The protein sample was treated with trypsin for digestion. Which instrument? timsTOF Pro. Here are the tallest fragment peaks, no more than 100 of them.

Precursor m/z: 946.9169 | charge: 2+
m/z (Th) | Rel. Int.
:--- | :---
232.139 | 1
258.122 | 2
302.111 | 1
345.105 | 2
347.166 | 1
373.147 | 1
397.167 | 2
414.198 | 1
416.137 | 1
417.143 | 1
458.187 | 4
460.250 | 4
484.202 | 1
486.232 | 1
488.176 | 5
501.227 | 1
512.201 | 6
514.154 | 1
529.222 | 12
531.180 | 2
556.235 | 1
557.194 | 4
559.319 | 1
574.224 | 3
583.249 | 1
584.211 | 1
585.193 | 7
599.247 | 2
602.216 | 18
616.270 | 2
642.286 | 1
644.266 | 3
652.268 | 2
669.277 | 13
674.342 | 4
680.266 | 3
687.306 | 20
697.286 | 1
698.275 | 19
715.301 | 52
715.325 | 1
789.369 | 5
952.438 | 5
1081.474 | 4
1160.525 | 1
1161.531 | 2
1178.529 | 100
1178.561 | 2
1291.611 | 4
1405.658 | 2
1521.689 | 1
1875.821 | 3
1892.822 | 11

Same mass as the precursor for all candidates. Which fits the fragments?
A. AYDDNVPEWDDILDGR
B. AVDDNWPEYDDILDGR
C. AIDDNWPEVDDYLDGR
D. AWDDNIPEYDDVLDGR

D: AWDDNIPEYDDVLDGR.

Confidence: almost certain, 99%
Assignments: 232.139 is y2, 258.122 is b2, 302.111 is int(WD), 345.105 is int(DDN), 347.166 is y3, 373.147 is b3, 458.187 is int(DDNI), 460.250 is y4, 488.176 is b4, 531.180 is int(WDDN), 559.319 is y5, 574.224 is a5, 584.211 is b5-H2O, 585.193 is b5-NH3, 602.216 is b5, 674.342 is y6, 687.306 is a6, 697.286 is b6-H2O, 698.275 is b6-NH3, 715.301 is b6, 789.369 is y7, 952.438 is y8, 1081.474 is y9, 1160.525 is y10-H2O, 1161.531 is y10-H2O iso1, 1178.529 is y10, 1291.611 is y11, 1405.658 is y12, 1892.822 is precursor